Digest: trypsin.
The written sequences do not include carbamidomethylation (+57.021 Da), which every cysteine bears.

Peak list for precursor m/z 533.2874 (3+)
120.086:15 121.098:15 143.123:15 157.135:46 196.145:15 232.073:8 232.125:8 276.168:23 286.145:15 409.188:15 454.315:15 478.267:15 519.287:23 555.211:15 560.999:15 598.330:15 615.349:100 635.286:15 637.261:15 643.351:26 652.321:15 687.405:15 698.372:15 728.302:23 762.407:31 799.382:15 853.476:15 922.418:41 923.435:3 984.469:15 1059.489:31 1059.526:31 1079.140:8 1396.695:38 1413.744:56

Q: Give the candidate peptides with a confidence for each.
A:
* ALQLLHCFPLETR	very strong

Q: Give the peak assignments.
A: [(157.135, "a2"), (276.168, "y2"), (598.330, "y5-NH3"), (615.349, "y5"), (643.351, "y10²⁺"), (698.372, "y11-H2O²⁺"), (762.407, "y6"), (922.418, "y7"), (923.435, "y7+i"), (1059.489, "y8"), (1396.695, "y11-NH3"), (1413.744, "y11")]